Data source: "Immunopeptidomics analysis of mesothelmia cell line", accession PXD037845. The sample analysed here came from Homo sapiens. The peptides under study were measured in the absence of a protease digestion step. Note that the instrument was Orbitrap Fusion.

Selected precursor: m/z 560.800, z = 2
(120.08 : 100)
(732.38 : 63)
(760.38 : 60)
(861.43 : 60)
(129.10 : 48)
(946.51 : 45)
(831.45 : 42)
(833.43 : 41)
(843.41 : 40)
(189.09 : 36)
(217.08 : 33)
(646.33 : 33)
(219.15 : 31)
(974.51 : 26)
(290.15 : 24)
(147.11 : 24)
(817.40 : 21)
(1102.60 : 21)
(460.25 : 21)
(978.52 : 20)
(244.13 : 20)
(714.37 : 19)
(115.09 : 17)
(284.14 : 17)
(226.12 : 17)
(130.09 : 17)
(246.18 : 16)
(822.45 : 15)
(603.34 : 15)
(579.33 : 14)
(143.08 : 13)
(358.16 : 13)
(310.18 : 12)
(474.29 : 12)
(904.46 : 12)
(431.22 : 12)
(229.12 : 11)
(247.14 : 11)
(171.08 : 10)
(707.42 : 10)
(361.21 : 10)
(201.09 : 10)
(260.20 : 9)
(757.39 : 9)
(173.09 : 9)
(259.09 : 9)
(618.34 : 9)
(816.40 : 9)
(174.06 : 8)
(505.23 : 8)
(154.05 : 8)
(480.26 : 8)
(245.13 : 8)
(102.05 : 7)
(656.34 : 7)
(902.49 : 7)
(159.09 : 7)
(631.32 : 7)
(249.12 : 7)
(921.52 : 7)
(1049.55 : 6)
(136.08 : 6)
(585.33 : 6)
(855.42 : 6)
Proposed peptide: AAFVEELDKV
Estimated confidence: secure, 99%
Modifications: none | Formula: C51H81N11O17 | Calculated mass: 1119.5812 Da | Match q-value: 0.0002 | Protein: DNA topoisomerase 2-beta (TOP2B, Q02880) | Precursor neutral mass: 1119.585 Da | Order not shown by the fragments: K9-V10
Labelled peaks: y2 246.18; y3 361.21; y4 474.29; y5 603.34; y6 732.38; y7 831.45; y8 978.52; y9 1049.55; b2 143.08; b3 290.15; y5-H2O 585.33; y6-H2O 714.37; a2 115.09; int. VEE 358.16; int. FVEE 505.23; imm E 102.05; imm F 120.08
Probable second peptide in the scan: AEVDKVTGRF (2+, m/z 561.30): b2 201.09; y4 480.26; y5 579.33; y6 707.42; y7 822.45; y8 921.52